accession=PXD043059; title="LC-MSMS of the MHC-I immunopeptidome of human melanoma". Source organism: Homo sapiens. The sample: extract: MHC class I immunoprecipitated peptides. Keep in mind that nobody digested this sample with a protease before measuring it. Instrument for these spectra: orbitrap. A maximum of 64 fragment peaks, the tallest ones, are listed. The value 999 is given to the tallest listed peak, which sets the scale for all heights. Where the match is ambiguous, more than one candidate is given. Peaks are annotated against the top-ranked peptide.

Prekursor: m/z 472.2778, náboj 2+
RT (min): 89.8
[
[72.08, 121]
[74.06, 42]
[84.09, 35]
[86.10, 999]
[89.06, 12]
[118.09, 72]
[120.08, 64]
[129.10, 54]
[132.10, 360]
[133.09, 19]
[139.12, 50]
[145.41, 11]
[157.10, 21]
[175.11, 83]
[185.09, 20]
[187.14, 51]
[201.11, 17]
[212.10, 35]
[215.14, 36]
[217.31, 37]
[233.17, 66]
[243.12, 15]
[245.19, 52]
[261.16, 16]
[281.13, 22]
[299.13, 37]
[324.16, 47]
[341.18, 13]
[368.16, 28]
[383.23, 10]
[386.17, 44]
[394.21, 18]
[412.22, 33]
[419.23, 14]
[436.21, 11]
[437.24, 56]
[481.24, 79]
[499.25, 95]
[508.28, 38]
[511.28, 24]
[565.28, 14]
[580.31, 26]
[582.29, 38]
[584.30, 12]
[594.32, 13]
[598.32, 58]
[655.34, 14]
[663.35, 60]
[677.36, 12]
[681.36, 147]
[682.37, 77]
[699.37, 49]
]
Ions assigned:
y1 +L 132.10
y2 +I 245.19
b2 +SP 185.09
b3 +N 299.13
b4 +S 386.17
b5 +L 499.25
b6 +V 598.32
b7 +T 699.37
b3-H2O 281.13
b4-H2O 368.16
b5-H2O 481.24
b6-H2O 580.31
b7-H2O 681.36
a2 157.10
int. TI-CO 187.14
int. PN 212.10
int. TI 215.14
int. PNSL 412.22
int. PNSLV 511.28
imm. V 72.08
imm. T 74.06
imm. L/I 86.10
Best match: SPNSLVTIL (confidence 99%)
Mods: none
Elemental formula: C42H74N10O14
Monoisotopic mass: 942.5386 Da
Intensity explained: 70%
Bond coverage: 7 of 8
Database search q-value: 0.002
Source protein: Transcriptional activator GLI3 (GLI3, P10071)
Taxon: Homo sapiens